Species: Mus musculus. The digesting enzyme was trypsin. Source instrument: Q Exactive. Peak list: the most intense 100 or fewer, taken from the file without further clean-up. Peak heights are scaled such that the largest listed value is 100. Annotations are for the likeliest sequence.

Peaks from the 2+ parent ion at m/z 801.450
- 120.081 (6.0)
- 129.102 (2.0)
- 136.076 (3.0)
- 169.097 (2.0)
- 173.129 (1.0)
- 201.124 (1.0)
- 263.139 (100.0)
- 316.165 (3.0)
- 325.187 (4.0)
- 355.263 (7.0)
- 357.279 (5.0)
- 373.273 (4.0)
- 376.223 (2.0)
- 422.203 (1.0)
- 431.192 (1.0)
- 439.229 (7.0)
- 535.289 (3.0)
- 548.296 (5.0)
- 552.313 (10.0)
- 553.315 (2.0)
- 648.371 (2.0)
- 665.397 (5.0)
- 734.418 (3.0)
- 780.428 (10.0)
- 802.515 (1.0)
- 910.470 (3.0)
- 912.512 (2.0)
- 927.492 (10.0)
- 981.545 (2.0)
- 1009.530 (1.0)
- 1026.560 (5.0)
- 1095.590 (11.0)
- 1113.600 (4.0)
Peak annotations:
263.139: y2 +PF
376.223: y3 +I
325.187: b3 +NPL
439.229: b4 +N
552.313: b5 +I
665.397: b6 +I
780.428: b7 +D
927.492: b8 +F
1026.560: b9 +V
1113.600: b10 +S
422.203: b4-NH3
535.289: b5-NH3
648.371: b6-NH3
910.470: b8-NH3
1009.530: b9-NH3
1095.590: b10-H2O
173.129: internal SI-CO
201.124: internal SI
120.081: Imm-F
553.315: b5 iso1
Best match: NPLNIIDFVSIIPF
How sure: very high
Chemical formula: C78H120N16O20
Intensity explained: 82%
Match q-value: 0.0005
Source protein: Delayed-rectifier potassium channel regulatory subunit KCNS3 (Kcns3, Q8BQZ8)
Residues: 253-266
Protein's organism: Mus musculus
Precursor neutral mass: 1600.885 Da
Cleavage: one end was not made by the enzyme
Residues the ladder does not order: N1-L3, P13-F14